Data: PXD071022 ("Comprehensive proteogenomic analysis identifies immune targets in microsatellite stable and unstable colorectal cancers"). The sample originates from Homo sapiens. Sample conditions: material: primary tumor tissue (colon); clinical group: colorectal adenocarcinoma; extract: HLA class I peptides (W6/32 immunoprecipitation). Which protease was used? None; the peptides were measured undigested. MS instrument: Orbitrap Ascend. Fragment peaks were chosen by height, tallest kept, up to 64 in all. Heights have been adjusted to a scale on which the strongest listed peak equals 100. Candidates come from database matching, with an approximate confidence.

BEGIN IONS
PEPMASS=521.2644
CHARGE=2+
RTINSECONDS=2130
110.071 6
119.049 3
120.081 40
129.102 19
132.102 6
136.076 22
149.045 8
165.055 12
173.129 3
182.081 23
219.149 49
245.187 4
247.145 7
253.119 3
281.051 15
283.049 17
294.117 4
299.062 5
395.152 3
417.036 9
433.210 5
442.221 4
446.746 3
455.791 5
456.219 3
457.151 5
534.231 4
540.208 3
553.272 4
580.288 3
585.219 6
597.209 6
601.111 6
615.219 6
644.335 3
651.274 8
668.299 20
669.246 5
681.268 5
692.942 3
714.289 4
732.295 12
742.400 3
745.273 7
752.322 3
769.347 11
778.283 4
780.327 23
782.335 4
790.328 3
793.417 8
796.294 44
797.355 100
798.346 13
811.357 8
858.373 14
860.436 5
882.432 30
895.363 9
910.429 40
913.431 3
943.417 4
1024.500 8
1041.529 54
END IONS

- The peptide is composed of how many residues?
  It contains 9 residues.

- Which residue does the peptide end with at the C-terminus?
  Leucine or isoleucine, symbol L/I.

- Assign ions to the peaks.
  110.07 immonium H, 132.10 y1, 245.19 y2, 553.27 b5, 651.27 b6-NH3, 668.30 b6, 769.35 a7, 780.33 b7-NH3, 797.36 b7, 882.43 a8, 910.43 b8, 913.43 y8, 1041.53 precursor

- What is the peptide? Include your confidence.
  KADTHDEIL (confidence 0.99)
Likely co-fragmented peptide: FVDM[+15.9949]GHSAY (2+, m/z 521.72): 182.08 y1, 247.15 b2, 253.12 y2, 534.23 y5, 681.27 y6, 796.29 y7, 895.36 y8